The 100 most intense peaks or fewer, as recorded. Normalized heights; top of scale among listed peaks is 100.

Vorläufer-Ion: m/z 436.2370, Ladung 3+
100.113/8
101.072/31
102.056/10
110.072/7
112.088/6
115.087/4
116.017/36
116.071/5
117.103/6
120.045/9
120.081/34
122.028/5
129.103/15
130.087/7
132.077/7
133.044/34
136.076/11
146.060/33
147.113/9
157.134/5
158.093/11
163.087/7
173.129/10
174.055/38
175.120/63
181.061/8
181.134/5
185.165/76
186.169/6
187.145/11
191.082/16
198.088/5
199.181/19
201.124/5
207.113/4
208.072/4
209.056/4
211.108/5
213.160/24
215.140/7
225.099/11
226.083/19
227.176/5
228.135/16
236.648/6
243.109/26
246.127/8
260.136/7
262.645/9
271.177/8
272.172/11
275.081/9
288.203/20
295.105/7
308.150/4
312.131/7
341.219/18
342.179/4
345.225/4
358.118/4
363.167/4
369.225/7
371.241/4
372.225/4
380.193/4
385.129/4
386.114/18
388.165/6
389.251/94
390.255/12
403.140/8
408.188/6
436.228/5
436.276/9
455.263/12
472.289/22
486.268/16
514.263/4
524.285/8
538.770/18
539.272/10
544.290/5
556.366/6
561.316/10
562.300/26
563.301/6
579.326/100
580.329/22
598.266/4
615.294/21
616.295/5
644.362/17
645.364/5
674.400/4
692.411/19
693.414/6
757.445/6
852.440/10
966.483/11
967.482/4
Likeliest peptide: LVQNC(+57.02)LW(+3.99)TLR
How sure: 90%
Other contenders: nothing close
Formula: C57H95N17O16S; Backbone bonds with an ion: 8 of 9; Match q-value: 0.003; Residues the ladder does not order: L1-V2
Matched peaks:
| m/z | ion |
|---|---|
| 175.120 | y1 |
| 288.203 | y2 |
| 389.251 | y3 |
| 579.326 | y4 |
| 692.411 | y5 |
| 852.440 | y6 |
| 966.483 | y7 |
| 213.160 | b2 |
| 341.219 | b3 |
| 455.263 | b4 |
| 615.294 | b5 |
| 158.093 | y1-NH3 |
| 271.177 | y2-NH3 |
| 371.241 | y3-H2O |
| 372.225 | y3-NH3 |
| 561.316 | y4-H2O |
| 562.300 | y4-NH3 |
| 674.400 | y5-H2O |
| 538.770 | y8-H2O^2 |
| 598.266 | b5-NH3 |
| 185.165 | a2 |
| 187.145 | internal TL-CO |
| 215.140 | internal TL |
| 228.135 | internal VQ |
| 243.109 | internal QN |
| 275.081 | internal NC(+57.02) |
| 342.179 | internal VQN |
| 388.165 | internal NC(+57.02)L |
| 403.140 | internal QNC(+57.02) |
| 101.072 | imm Q |
| 112.088 | imm R-NH3 |
| 133.044 | imm C(cam) |
| 186.169 | a2 iso1 |
| 390.255 | y3 iso1 |
| 539.272 | y8-H2O^2 iso1 |
| 563.301 | y4-NH3 iso1 |
| 580.329 | y4 iso1 |
| 616.295 | b5 iso1 |
| 693.414 | y5 iso1 |
| 967.482 | y7 iso1 |

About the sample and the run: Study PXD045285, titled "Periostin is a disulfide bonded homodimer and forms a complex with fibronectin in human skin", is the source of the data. The sample material stems from Homo sapiens. Recorded for this sample: material: pulmonary fibroblasts; fraction: gel band 7; extract: silver-stained gel band, in-gel tryptic digest. Protein cleavage by trypsin. Tandem mass spectra were obtained on Orbitrap Eclipse by means of HCD fragmentation.